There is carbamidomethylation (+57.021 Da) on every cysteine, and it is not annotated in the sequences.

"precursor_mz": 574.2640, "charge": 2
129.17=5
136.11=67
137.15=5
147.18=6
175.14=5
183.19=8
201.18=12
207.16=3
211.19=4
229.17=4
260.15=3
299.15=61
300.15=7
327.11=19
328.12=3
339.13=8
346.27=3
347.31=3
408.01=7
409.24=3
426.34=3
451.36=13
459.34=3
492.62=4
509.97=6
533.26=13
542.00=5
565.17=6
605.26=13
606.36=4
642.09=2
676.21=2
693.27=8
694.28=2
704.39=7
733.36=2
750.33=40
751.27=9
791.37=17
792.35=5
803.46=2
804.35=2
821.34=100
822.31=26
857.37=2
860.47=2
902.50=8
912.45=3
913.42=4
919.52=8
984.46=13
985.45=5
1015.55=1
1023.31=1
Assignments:
175.14,y_1
299.15,a_2
327.11,b_2
533.26,y_5
693.27,y_6
694.28,y_6 M+1
733.36,y_7-NH3
750.33,y_7
751.27,y_7 M+1
804.35,y_8-NH3
821.34,y_8
822.31,y_8 M+1
984.46,y_9
985.45,y_9 M+1
Call: YYAGCGTSLR
Match confidence: 0.99
Runners-up: n/a
Calculated mass: 1146.5128 Da | Explained intensity: 53% | Bond coverage: 6 of 9 | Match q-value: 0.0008 | Protein's organism: Danio rerio | Observed mass: 1146.513 Da | Residues the ladder does not order: G6-L9

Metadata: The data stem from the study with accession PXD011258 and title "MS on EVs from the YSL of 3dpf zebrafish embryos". Sample: Danio rerio. Sample details: material: extracellular vesicles. The protease used was trypsin. These are HCD spectra acquired on LTQ Orbitrap. Fragment tolerance: 0.5 m/z.